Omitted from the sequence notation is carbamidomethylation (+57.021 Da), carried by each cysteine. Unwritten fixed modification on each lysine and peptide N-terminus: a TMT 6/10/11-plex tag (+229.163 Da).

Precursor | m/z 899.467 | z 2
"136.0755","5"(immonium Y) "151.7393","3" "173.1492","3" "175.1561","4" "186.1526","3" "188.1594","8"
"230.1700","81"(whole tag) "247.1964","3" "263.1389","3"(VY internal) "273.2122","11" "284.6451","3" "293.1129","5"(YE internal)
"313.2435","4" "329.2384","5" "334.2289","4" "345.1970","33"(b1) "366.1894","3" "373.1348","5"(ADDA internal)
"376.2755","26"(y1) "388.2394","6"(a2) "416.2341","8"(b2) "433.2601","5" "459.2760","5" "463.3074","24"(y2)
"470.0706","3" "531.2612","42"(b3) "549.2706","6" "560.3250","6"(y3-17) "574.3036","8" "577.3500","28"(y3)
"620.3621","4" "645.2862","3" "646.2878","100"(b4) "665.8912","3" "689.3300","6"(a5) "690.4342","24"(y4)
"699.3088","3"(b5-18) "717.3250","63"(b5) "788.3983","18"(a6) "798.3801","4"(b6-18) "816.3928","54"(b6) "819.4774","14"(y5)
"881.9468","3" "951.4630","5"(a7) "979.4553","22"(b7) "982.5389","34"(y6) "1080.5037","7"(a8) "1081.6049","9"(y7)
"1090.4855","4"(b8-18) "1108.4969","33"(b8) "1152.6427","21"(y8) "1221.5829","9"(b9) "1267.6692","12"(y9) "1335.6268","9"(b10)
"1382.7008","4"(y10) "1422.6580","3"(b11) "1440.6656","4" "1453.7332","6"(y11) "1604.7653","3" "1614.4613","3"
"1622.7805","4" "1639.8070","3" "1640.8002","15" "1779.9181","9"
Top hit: DADDAVYELNSK
Confidence in the match: 99%
Other candidates: none found
Mods: only the fixed ones; Organism: Mus musculus; Measured neutral mass: 1796.919 Da; Order not fixed by the main ion series: none

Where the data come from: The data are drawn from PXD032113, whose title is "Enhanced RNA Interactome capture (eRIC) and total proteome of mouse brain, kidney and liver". organism=Mus musculus. Sample details: strain: C57BL/6J; genotype: wild type. Digested with trypsin. Acquisition was done on Orbitrap Fusion Lumos.